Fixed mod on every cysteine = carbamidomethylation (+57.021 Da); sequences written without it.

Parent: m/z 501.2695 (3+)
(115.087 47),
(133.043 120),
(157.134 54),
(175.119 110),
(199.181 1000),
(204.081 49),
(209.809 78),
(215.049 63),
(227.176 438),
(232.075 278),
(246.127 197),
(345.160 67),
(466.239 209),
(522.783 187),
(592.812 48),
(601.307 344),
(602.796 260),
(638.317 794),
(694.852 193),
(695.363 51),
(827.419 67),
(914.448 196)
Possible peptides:
1. LLACISSRPGQSGR: very high, 99%
Modified residues: only the fixed ones | Monoisotopic mass: 1500.7831 Da | Precursor mass error: +2.4 ppm | Bonds covered: 7 of 13 | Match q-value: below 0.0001 | Source protein: 40S ribosomal protein S8 (BN1205_006420, B6KGK3) | Residues: 168-181 | Organism: Toxoplasma gondii | Observed mass: 1500.787 Da | Residues whose order the peaks leave open: S6-R8, P9-G13
Identified fragments: 133.043 -> Imm-C(cam), 175.119 -> y1, 199.181 -> a2, 204.081 -> int(AC-CO), 227.176 -> b2, 232.075 -> int(AC), 345.160 -> int(LAC), 466.239 -> y9++, 522.783 -> y10++, 601.307 -> y6, 602.796 -> y11++, 638.317 -> y12++, 694.852 -> y13++, 827.419 -> y8-NH3, 914.448 -> y9-NH3

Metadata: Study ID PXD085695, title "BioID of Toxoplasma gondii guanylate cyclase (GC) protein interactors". The material is from Toxoplasma gondii RH. Protease for the digest: trypsin. The data come from Q Exactive.